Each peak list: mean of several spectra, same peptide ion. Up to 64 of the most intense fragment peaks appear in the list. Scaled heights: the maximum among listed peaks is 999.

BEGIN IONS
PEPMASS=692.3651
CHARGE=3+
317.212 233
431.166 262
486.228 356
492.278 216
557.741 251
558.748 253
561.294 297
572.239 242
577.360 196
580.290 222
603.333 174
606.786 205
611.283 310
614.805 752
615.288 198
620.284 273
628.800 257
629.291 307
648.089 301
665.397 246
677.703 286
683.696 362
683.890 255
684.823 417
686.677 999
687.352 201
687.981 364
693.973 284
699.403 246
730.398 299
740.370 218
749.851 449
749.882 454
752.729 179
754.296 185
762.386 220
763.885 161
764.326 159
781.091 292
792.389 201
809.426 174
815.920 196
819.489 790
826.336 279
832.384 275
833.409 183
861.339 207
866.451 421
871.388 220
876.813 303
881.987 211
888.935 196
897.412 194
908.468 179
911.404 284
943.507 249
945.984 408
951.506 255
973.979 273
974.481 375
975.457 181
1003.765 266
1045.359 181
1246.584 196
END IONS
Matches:
  KGFVEAHSDDGLLEIFGLK [0.90]
Formula: C95H147N23O29
Monoisotopic mass: 2074.0735 Da
Order taken from the database: G2-E5, A6-D9, D10-G11, L13-E14, I15-F16, G17-K19
Ions assigned:
y3: 317.21
b9²⁺: 486.23
b5: 561.29
b11²⁺: 572.24
y5: 577.36
b6-NH3: 615.29
b12-NH3²⁺: 620.28
b12²⁺: 628.80
b12²⁺ M+1: 629.29
prec-NH3³⁺: 686.68
b14²⁺: 749.85
y7: 819.49
b16-NH3²⁺: 871.39
y18²⁺: 973.98
y18²⁺ M+1: 974.48

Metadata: In terms of species, the sample is from Zea mays. The peptide ions were fragmented by CID.